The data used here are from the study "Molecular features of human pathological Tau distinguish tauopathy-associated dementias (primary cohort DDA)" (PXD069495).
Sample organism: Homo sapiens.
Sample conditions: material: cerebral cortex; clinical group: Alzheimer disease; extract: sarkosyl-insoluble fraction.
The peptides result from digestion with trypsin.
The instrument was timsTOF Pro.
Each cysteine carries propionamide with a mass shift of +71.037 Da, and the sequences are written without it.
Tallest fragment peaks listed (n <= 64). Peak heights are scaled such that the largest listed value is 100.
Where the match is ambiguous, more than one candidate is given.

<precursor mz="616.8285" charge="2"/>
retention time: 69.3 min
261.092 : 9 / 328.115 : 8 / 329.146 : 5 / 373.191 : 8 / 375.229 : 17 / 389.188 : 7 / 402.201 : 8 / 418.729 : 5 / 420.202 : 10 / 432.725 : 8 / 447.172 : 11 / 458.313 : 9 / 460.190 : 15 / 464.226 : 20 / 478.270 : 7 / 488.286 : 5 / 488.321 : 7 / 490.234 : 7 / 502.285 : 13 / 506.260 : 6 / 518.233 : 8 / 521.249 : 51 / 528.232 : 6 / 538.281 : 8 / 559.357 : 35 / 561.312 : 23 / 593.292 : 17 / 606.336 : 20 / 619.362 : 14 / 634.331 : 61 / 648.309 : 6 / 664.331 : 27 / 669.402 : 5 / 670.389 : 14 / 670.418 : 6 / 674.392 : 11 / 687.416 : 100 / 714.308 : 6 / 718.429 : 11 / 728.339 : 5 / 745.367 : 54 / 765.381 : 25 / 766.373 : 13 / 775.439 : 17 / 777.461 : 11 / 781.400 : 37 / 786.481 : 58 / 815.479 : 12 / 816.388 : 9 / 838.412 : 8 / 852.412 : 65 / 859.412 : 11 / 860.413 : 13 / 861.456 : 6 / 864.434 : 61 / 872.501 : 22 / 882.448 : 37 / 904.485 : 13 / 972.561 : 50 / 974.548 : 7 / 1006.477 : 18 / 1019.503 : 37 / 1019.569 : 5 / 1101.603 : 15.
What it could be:
1. MEWVQTIGLR (99%)
Calculated mass: 1231.6383 Da; Mass error: +3.3 ppm; Intensity explained: 26%; Bonds covered: 6 of 9; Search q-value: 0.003; Protein match: Serine/threonine-protein kinase MRCK beta (CDC42BPB, Q9Y5S2); Residues: 1492-1501; Organism: Homo sapiens; Neutral mass: 1231.642 Da; Termini: one end was not made by the enzyme; Stretches of unproven order: I7-R10
Assignments: 458.313 y4, 559.357 y5, 687.416 y6, 786.481 y7, 972.561 y8, 1101.603 y9, 261.092 b2, 447.172 b3, 669.402 y6-H2O, 670.389 y6-NH3, 478.270 y8-NH3²⁺, 528.232 b4-H2O